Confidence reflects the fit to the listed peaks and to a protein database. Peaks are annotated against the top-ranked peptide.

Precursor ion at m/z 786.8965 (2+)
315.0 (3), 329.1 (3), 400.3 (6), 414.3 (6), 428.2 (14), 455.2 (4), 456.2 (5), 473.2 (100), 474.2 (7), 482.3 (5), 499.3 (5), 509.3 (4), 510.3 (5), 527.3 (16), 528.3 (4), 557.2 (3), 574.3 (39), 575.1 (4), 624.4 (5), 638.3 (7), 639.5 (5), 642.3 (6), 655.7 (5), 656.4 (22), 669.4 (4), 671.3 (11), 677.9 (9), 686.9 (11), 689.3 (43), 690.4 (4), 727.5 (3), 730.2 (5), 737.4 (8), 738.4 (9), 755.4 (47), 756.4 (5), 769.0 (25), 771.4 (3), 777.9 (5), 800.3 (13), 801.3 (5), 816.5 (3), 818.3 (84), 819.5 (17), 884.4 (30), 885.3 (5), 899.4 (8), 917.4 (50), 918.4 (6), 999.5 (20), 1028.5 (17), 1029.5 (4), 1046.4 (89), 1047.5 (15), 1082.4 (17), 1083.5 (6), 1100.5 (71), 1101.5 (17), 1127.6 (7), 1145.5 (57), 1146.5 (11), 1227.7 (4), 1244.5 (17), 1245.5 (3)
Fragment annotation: 473.2 is y4 | 574.3 is y5 +T | 689.3 is y6 +D | 818.3 is y7 +E | 917.4 is y8 +V | 1046.4 is y9 +E | 1145.5 is y10 +V | 1244.5 is y11 +V | 686.9 is y12++ +Q | 329.1 is b3 +ISQ | 428.2 is b4 +V | 527.3 is b5 +V | 656.4 is b6 +E | 755.4 is b7 +V | 884.4 is b8 +E | 999.5 is b9 +D | 1100.5 is b10 +T | 455.2 is y4-H2O | 456.2 is y4-NH3 | 557.2 is y5-NH3 | 671.3 is y6-H2O | 800.3 is y7-H2O | 899.4 is y8-H2O | 1028.5 is y9-H2O | 1127.6 is y10-H2O | 677.9 is y12-H2O++ | 509.3 is b5-H2O | 510.3 is b5-NH3 | 638.3 is b6-H2O | 737.4 is b7-H2O | 738.4 is b7-NH3 | 1082.4 is b10-H2O | 400.3 is a4 | 499.3 is a5 | 727.5 is a7 | 777.9 is precursor-H2O++ | 474.2 is y4 M+1 | 528.3 is b5 M+1 | 575.1 is y5 M+1 | 690.4 is y6 M+1 | 756.4 is b7 M+1 | 819.5 is y7 M+1 | 885.3 is b8 M+1 | 918.4 is y8 M+1 | 1047.5 is y9 M+1 | 1101.5 is b10 M+1 | 1146.5 is y10 M+1 | 1245.5 is y11 M+1
Matches:
1. ISQVVEVEDTPSNR | confident, 99%
Modifications: none
Error: -0.4 ppm
Neutral mass: 1571.778 Da
Residues the ladder does not order: I1-S2, P11-R14

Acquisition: Peptides were produced with trypsin as the protease. Acquired on LTQ Orbitrap Velos with CID. MS2 resolution: low (0.5 m/z tolerance).